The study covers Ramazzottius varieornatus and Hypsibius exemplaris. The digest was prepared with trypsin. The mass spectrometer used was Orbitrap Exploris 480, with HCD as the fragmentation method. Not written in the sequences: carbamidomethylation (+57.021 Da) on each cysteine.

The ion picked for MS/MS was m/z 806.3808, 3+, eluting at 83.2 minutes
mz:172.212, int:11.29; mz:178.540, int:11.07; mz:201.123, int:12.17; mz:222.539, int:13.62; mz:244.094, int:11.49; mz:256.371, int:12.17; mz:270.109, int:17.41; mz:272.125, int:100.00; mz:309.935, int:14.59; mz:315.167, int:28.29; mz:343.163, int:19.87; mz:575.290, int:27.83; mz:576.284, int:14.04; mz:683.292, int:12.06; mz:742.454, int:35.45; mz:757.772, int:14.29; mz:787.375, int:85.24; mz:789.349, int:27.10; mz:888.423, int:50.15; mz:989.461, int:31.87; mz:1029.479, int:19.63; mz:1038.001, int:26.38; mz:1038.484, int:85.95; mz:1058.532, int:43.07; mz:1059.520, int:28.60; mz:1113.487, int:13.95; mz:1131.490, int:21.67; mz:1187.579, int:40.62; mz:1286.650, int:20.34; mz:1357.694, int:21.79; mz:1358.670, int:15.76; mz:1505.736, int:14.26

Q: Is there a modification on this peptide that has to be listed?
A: Modifications to report: none.

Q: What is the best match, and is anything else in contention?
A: VGDAPGDATEFAVEGLTPDHQYK (confidence 99%)

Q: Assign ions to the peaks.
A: GDA internal at 244.094, PGD internal at 270.109, b_3 at 272.125, a_4 at 315.167, b_4 at 343.163, y_4 at 575.290, b_8 at 683.292, y_6 at 787.375, y_7 at 888.423, y_18++ at 989.461, y_19-NH3++ at 1029.479, y_19++ at 1038.001, y_9 at 1058.532, b_12-H2O at 1113.487, b_12 at 1131.490, y_10 at 1187.579, y_11 at 1286.650, y_12 at 1357.694

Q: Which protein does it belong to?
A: Titin (RvY_00244, A0A1D1UFR1, Ramazzottius varieornatus), residues 3572 to 3594.